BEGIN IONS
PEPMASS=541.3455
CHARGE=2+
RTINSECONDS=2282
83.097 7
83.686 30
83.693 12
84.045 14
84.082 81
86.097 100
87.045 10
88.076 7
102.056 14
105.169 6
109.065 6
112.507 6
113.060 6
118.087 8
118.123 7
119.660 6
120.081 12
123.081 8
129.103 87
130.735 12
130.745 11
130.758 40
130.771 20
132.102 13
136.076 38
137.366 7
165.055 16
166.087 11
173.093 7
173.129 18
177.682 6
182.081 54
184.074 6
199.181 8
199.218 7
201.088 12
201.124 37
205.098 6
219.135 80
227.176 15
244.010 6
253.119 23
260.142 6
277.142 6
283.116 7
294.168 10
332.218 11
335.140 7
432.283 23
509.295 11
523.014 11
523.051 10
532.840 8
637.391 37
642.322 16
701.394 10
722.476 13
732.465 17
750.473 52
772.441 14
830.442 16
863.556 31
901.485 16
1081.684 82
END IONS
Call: HRSKKILSL, 0.99
Formula: C48H88N16O12 | Share of listed intensity explained: 47% | Bond coverage: 6 of 8 | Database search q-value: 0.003 | From protein: Zinc transporter ZIP3 (SLC39A3, Q9BRY0)
What each peak is:
* 84.08 = Imm-K-NH3
* 86.10 = Imm-L/I
* 132.10 = y1+
* 201.12 = y2-H2O+
* 219.14 = y2+
* 277.14 = b2-NH3+
* 294.17 = b2+
* 332.22 = y3+
* 432.28 = b7++
* 509.30 = b4+
* 637.39 = b5+
* 722.48 = a6+
* 732.47 = b6-H2O+
* 750.47 = b6+
* 863.56 = b7+
* 1081.68 = prec+

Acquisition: Species of origin: Homo sapiens. Conditions of this sample: material: leukemic blasts; clinical group: acute myeloid leukemia; extract: MHC class I peptides. No protease digestion was performed before the peptides were measured. Instrument used: Q Exactive HF.